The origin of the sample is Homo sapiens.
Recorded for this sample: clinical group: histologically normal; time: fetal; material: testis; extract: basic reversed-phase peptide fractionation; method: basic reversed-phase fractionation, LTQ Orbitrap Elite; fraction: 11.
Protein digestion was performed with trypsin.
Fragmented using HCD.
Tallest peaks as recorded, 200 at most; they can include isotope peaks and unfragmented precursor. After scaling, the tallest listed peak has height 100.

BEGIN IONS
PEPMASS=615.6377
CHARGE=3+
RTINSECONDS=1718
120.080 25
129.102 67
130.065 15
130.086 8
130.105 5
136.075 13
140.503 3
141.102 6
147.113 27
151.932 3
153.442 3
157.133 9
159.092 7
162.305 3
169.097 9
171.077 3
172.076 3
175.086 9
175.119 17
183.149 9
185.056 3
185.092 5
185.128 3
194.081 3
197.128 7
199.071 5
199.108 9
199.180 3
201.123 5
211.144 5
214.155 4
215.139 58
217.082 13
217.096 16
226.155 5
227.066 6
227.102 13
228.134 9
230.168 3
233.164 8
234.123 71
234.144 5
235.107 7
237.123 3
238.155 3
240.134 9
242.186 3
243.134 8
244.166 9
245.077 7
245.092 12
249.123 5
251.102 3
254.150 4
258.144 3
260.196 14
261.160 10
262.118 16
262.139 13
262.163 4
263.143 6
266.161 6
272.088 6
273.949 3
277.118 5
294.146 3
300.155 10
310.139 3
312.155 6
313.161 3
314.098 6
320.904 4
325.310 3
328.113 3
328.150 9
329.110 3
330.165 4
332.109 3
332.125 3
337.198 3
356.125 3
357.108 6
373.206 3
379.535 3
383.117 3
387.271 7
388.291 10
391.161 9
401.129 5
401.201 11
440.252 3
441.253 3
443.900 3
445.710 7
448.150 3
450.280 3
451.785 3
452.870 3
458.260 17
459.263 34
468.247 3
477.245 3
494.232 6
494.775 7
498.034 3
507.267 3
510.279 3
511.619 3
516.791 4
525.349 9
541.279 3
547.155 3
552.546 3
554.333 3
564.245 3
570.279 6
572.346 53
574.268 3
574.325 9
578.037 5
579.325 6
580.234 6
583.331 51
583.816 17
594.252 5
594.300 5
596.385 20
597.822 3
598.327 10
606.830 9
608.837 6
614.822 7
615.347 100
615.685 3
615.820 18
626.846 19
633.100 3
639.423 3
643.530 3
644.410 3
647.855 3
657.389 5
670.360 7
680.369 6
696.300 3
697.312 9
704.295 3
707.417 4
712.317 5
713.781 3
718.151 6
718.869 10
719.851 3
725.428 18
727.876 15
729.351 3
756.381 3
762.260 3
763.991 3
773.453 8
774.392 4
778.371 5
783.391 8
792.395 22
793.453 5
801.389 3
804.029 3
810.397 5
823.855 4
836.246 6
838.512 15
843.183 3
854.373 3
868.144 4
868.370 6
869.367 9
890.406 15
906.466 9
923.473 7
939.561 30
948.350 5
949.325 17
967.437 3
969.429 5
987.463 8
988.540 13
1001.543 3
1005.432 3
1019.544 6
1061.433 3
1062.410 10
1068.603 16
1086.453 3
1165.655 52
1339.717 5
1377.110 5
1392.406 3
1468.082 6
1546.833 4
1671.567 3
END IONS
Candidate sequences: {"NFEDSSPETLEAHKIK": 0.99}
Modified residues: none
Precursor mass error: -2.1 ppm
Bonds covered: 14 of 15
Protein match: Importin-11 (IPO11, Q9UI26)
Ion assignments:
* 234.12 = a2
* 129.10 = y1-H2O
* 1165.66 = y10
* 583.33 = y10++
* 939.56 = y8
* 147.11 = y1
* 120.08 = immonium F
* 792.40 = y14++
* 596.39 = y5
* 626.85 = y11++
* 725.43 = y6
* 1068.60 = y9
* 262.12 = b2
* 838.51 = y7
* 727.88 = y13++
* 260.20 = y2
* 245.09 = b2-NH3
* 388.29 = y3
* 718.87 = y13-H2O++
* 525.35 = y4
* 574.33 = y10-H2O++
* 328.15 = int. PET
* 391.16 = b3
* 130.09 = y1-NH3
* 783.39 = y14-H2O++
* 670.36 = y12++
* 314.10 = int. EDS-H2O
* 570.28 = int. PETLE
* 130.11 = y1-H2O iso1
* 1339.72 = y12
* 707.42 = y6-H2O
* 337.20 = int. AHK
* 242.19 = y2-H2O
* 450.28 = int. AHKI
* 310.14 = int. PET-H2O
* 332.11 = int. EDS